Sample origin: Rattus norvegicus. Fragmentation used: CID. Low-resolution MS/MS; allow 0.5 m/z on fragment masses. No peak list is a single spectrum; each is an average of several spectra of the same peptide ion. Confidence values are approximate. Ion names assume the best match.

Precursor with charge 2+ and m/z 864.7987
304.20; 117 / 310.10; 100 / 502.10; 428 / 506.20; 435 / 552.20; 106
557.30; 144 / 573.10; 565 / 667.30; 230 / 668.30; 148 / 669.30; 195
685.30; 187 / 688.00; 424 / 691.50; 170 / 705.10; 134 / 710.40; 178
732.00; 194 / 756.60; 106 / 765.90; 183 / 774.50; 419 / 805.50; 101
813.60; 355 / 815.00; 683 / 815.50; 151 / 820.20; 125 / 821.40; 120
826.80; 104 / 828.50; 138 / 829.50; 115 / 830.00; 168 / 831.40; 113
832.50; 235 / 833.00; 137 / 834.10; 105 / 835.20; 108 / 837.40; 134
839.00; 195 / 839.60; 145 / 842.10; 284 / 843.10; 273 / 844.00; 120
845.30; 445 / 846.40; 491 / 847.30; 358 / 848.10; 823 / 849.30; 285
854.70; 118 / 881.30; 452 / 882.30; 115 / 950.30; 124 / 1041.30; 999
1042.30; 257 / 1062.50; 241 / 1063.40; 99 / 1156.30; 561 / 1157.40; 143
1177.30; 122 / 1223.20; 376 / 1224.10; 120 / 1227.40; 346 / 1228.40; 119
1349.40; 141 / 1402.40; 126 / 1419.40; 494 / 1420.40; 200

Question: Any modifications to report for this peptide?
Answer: The answer is yes: cyclised carbamidomethylation on C1 and carbamidomethylation on C7.

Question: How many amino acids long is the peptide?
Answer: The peptide is 14 residues long.

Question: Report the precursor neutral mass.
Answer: In daltons, 1727.583, from (m/z − 1.00728) × 2.

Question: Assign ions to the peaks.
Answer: y2 +ER = 304.20, y4 +SD = 506.20, y5 +Y = 669.30, y7 +PD = 881.30, y8 +C[+57.0215] = 1041.30, y9 +D = 1156.30, y10 +A = 1227.40, b4 = 502.10, b5 +A = 573.10, b6 +D = 688.00, b7 +C[+57.0215] = 848.10, b10 +PDY = 1223.20, a7 = 820.20, y7 13C = 882.30, y8 13C = 1042.30, y9 13C = 1157.40, b10 13C = 1224.10, y10 13C = 1228.40

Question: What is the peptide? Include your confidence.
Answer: C[+39.9949]DGWADC[+57.0215]PDYSDER - almost certain

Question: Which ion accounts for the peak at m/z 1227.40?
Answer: m/z 1227.40 is identified as y10, representing the last 10 residues (ADCPDYSDER), charge 1+.

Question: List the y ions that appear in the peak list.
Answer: y2, y4, y5, y7, y8, y9 and y10.